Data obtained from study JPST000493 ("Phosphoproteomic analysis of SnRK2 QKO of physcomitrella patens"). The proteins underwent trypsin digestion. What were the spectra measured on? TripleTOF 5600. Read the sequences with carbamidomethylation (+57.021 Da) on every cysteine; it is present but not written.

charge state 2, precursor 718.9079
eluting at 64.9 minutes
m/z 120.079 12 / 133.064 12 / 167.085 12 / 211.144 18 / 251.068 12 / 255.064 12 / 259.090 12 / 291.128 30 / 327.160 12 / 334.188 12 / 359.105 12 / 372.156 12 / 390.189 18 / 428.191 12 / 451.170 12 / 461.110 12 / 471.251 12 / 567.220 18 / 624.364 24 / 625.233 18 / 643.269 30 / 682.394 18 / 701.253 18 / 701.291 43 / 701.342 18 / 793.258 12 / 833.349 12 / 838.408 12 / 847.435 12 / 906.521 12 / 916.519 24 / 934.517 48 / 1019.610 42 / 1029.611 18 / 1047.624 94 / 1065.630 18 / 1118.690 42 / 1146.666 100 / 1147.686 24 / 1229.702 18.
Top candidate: EEIPRVPIIVTGN
Probability correct: 0.75
Also possible: none
Marked peaks:
m/z 120.079 12 unassigned / 133.064 12 unassigned / 167.085 12 unassigned / 211.144 18 unassigned / 251.068 12 unassigned / 255.064 12 unassigned / 259.090 12 b2 / 291.128 30 y3 / 327.160 12 unassigned / 334.188 12 unassigned / 359.105 12 unassigned / 372.156 12 unassigned / 390.189 18 y4 / 428.191 12 unassigned / 451.170 12 unassigned / 461.110 12 unassigned / 471.251 12 unassigned / 567.220 18 unassigned / 624.364 24 b11^2+ / 625.233 18 unassigned / 643.269 30 unassigned / 682.394 18 unassigned / 701.253 18 unassigned / 701.291 43 unassigned / 701.342 18 unassigned / 793.258 12 unassigned / 833.349 12 unassigned / 838.408 12 unassigned / 847.435 12 unassigned / 906.521 12 unassigned / 916.519 24 b8-H2O / 934.517 48 b8 / 1019.610 42 a9 / 1029.611 18 b9-H2O / 1047.624 94 b9 / 1065.630 18 y10 / 1118.690 42 unassigned / 1146.666 100 b10 / 1147.686 24 unassigned / 1229.702 18 b11-H2O.